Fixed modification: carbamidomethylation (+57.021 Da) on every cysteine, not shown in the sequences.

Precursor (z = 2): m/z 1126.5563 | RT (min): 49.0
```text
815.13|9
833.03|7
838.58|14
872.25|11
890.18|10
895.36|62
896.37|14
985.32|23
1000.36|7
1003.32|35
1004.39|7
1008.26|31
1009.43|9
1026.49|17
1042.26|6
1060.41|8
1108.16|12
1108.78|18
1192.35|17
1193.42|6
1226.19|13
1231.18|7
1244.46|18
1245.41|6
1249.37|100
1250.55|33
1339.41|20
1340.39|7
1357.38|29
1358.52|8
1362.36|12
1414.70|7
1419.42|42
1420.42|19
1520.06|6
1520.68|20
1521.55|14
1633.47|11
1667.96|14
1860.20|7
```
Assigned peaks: y9 at 895.36; y10 +L at 1008.26; y12 +AL at 1192.35; y13 +G at 1249.37; y14 +I at 1362.36; y15 +G at 1419.42; y16 +T at 1520.68; y17 +L at 1633.47; y21^2 at 1026.49; b8 at 833.03; b9 +G at 890.18; b10 +I at 1003.32; b11 +G at 1060.41; b13 +AL at 1244.46; b14 +L at 1357.38; b15 +G at 1414.70; b8-18 at 815.13; b9-18 at 872.25; b10-18 at 985.32; b11-18 at 1042.26; b14-18 at 1339.41; y9 isotope at 896.37; b10 isotope at 1004.39; y10 isotope at 1009.43; y12 isotope at 1193.42; b13 isotope at 1245.41; y13 isotope at 1250.55; b14-18 isotope at 1340.39; b14 isotope at 1358.52; y15 isotope at 1420.42; y16 isotope at 1521.55
First choice: ISMGTELTGIGALLGSEDDGSTK, 90%
Modified residues: none
Formula: C93H158N24O38S
Theoretical neutral mass: 2251.0890 Da
Precursor mass error: +4.0 ppm
Explained intensity: 87%
Backbone bonds with an ion: 10 of 22
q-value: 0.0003
Protein's organism: Akkermansia muciniphila
Measured neutral mass: 2251.098 Da

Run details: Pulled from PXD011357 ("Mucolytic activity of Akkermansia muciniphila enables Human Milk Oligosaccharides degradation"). The origin of the sample is Akkermansia muciniphila ATCC BAA-835. Cell pellets lysed in SDS/DTT buffer by sonication; 40 µg protein run on a Bis-Tris gel, each lane cut into 3 slices, in-gel trypsin digestion; nLC-MS/MS on LTQ-Orbitrap XL, MaxQuant label-free quantification. Proteolysis was carried out with trypsin. Fragmentation was carried out by CID. Expect fragment mass errors of up to 0.5 m/z.